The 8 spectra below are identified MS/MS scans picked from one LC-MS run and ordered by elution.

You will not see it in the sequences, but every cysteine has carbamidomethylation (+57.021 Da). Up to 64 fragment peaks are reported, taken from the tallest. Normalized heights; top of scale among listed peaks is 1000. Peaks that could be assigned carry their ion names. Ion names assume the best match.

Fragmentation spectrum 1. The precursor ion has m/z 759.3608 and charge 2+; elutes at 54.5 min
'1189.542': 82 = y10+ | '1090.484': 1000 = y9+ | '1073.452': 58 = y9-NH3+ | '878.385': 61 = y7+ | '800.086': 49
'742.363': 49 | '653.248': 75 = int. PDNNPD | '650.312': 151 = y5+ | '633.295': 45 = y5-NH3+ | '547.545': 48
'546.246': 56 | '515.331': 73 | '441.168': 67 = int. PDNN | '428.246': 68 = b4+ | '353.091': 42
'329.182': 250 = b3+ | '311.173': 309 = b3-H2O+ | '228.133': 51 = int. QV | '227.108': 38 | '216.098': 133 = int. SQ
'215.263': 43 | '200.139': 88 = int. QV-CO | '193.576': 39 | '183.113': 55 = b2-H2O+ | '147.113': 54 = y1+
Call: LSQVPDNNPDYQK, probability 90%
Modifications: none; Formula: C65H100N18O24; Error: -5.8 ppm; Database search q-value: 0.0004; Taxon: Rattus norvegicus; Observed mass: 1516.707 Da

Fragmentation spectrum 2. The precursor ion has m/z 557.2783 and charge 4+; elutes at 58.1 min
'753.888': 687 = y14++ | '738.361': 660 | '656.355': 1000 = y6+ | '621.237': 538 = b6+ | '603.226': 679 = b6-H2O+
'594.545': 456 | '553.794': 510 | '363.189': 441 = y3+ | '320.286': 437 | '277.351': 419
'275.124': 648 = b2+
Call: HHSDGSVSQSGHLQLPPVTDK, probability 90%
Modifications: none; Formula: C94H148N30O33; Error: +0.7 ppm; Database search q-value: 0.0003; Taxon: Rattus norvegicus; Observed mass: 2225.084 Da

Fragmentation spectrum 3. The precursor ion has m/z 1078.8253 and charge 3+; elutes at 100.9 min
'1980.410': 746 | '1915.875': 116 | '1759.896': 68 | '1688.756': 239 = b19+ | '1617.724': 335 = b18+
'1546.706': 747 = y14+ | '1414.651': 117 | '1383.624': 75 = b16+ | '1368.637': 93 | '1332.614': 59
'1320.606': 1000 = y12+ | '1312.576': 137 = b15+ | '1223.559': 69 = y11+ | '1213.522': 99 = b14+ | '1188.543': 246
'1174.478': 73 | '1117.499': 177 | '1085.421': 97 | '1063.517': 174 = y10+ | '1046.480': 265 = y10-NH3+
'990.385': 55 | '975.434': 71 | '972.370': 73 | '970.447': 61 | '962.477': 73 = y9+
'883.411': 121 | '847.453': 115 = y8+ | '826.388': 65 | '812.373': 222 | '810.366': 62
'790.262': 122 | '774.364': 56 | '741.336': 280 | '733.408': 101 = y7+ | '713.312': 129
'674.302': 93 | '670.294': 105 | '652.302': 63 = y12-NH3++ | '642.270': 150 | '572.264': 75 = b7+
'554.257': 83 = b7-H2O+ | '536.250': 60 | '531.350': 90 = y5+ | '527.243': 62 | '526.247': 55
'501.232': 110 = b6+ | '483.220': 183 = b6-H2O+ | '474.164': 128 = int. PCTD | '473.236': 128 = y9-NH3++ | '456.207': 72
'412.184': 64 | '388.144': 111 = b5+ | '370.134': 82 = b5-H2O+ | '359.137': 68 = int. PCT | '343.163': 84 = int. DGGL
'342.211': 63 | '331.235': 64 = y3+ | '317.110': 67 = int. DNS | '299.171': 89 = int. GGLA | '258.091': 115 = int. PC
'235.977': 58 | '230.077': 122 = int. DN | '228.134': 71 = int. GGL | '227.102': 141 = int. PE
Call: ASDGGLAAGSSAMHVASFAPEPCTDNSDSLIAK, probability 99%
Modifications: only the fixed ones; Formula: C134H212N38O51S2; Error: -2.0 ppm; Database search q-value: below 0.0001; Taxon: Rattus norvegicus; Observed mass: 3233.454 Da

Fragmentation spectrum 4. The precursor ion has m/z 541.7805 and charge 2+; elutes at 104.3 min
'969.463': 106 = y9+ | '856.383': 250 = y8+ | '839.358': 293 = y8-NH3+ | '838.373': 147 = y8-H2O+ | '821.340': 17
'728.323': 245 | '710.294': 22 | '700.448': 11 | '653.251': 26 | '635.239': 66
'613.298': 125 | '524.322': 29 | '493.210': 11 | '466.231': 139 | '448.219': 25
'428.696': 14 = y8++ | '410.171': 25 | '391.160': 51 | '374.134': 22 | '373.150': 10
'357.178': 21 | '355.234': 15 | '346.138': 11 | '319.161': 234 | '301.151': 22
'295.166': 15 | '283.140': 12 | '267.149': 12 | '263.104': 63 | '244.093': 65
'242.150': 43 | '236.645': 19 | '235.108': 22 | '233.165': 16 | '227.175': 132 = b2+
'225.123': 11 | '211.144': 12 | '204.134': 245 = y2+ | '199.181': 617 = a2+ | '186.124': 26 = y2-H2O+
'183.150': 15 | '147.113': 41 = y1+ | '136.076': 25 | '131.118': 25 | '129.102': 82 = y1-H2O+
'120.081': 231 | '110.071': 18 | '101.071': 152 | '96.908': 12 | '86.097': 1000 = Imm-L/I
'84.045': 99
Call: LLDPPDPMGK, probability 90%
Modifications: none; Formula: C48H79N11O15S; Error: -1.2 ppm; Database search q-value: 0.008; Observed mass: 1081.546 Da

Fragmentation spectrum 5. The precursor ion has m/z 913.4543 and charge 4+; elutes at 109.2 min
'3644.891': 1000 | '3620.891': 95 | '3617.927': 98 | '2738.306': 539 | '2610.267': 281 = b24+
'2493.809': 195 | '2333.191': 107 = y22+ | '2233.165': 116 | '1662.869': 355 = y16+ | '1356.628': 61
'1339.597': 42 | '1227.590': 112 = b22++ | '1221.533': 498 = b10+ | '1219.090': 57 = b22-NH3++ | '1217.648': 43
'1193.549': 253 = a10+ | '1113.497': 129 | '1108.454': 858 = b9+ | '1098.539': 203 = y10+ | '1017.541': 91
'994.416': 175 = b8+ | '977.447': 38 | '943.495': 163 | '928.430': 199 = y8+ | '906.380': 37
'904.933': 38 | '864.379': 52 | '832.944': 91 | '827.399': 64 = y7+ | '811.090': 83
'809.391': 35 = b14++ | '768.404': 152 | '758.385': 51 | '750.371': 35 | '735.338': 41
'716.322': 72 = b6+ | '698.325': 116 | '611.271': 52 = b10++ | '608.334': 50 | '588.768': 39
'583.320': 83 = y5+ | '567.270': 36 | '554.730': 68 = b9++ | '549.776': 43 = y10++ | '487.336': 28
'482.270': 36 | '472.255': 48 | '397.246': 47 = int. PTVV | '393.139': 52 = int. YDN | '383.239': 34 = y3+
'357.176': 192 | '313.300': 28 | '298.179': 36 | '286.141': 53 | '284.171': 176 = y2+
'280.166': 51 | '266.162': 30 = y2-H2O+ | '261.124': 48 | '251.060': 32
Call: EDSRLDYDNIPTVVFSHPPIGTVGLTEDEAVHK, probability 90%
Modifications: none; Formula: C161H248N42O55; Error: -0.5 ppm; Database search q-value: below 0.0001; Taxon: Rattus norvegicus; Observed mass: 3649.788 Da

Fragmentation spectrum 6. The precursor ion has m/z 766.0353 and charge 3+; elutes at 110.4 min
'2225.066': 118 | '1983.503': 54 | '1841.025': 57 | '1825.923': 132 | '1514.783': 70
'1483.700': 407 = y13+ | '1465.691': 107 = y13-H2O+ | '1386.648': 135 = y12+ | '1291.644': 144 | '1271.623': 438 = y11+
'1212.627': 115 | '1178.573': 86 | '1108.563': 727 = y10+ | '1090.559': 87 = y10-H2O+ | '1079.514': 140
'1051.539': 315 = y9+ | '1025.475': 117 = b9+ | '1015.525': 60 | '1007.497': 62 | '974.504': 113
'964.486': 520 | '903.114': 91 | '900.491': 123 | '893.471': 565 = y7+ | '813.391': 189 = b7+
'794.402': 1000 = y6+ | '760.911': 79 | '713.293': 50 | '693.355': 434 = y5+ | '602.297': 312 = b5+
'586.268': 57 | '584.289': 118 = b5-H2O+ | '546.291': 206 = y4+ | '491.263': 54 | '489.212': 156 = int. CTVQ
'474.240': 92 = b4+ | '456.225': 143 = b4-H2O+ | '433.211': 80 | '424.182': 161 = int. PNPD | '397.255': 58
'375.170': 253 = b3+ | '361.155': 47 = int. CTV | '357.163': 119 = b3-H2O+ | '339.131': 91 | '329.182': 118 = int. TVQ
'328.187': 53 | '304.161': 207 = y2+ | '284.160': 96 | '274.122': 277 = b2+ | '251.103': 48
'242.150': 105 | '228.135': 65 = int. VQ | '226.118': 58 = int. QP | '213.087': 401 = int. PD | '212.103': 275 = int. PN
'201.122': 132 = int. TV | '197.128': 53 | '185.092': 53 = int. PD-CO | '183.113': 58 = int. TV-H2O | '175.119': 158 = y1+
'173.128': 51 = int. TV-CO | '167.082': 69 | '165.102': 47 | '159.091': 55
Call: ICTVQPNPDYGSAVTFLEER, probability 99%
Modifications: only the fixed ones; Formula: C100H154N26O34S; Error: -0.0 ppm; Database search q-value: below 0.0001; Observed mass: 2295.084 Da

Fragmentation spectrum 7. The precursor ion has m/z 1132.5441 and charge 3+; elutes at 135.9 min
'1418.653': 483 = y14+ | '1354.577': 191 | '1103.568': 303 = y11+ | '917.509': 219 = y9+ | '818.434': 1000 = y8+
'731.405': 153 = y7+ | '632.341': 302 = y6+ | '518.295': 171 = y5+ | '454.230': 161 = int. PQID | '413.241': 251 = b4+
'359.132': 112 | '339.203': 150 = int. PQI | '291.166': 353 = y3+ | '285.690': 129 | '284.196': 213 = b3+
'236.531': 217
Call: GLLEPQIDDPDSNLEEVIDEADAVSVNNLGSK, probability 90%
Modifications: none; Formula: C143H231N37O58; Error: -4.7 ppm; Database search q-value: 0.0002; Taxon: Rattus norvegicus; Observed mass: 3394.610 Da

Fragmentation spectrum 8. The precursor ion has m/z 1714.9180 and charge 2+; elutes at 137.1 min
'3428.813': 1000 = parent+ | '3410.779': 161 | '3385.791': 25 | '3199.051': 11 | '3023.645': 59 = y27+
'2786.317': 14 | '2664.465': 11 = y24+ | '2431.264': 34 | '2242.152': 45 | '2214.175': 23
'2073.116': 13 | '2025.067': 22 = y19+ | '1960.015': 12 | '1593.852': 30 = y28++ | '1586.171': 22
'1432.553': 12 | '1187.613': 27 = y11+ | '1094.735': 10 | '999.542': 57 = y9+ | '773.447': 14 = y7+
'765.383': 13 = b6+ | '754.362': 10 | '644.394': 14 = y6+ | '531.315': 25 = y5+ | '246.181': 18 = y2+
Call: EIYPYVIQELRPTLNELGISTPEELGLDKV, probability 90%
Modifications: none; Formula: C156H250N36O50; Error: +2.6 ppm; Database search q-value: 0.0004; Observed mass: 3427.821 Da

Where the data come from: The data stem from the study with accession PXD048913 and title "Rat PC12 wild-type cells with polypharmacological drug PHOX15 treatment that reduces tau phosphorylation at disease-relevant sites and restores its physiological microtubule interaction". Organism: Rattus norvegicus. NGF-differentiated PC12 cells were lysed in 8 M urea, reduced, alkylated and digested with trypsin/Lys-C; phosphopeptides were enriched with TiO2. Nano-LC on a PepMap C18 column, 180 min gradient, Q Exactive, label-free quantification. Digestion enzyme: trypsin. The measurements were made on Q Exactive.